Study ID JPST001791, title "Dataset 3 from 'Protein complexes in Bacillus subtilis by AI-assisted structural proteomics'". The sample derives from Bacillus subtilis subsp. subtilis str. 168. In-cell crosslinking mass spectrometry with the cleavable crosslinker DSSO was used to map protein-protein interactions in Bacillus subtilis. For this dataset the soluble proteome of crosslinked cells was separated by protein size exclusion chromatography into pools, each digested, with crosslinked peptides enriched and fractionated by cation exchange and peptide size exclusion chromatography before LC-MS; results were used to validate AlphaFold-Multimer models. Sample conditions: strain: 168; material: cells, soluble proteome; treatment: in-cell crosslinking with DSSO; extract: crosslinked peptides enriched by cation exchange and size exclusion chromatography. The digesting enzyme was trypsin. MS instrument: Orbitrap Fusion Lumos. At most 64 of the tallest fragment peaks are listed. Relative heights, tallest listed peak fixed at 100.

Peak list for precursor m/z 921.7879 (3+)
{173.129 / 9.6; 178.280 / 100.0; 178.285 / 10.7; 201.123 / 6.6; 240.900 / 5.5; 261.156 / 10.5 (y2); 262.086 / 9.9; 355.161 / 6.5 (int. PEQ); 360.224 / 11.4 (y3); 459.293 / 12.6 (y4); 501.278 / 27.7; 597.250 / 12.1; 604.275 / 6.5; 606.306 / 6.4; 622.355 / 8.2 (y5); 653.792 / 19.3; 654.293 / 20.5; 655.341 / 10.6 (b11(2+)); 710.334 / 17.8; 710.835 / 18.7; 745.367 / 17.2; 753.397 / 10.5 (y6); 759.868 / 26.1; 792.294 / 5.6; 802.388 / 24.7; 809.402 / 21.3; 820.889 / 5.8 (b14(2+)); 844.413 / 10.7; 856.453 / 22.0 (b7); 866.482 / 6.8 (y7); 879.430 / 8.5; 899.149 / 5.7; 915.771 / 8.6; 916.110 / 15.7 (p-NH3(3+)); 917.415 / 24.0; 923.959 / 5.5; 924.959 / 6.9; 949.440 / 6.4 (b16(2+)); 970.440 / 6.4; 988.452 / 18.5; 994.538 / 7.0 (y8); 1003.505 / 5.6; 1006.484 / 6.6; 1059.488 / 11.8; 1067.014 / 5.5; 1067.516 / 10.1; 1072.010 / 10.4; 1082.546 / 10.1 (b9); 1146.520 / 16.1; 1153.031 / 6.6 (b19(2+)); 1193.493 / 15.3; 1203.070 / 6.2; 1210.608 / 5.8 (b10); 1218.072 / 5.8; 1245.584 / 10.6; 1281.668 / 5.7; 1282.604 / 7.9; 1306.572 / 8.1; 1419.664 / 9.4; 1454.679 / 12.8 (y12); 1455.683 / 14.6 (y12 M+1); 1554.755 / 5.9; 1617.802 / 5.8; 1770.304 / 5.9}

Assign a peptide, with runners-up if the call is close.
ERLLTNEPEQVSDEEQLMYVVNK
Confidence: confident
Other contenders: none

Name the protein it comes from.
ATP-dependent helicase/deoxyribonuclease subunit B (addB, P23477), residues 697 to 719.

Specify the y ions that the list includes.
y2, y3, y4, y5, y6, y7, y8 and y12.

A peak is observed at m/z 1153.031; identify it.
The peak at m/z 1153.031 is b19(2+): the first 19 residues (ERLLTNEPEQVSDEEQLMY), charge 2+.

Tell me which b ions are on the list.
b7, b9, b10, b11, b14, b16 and b19.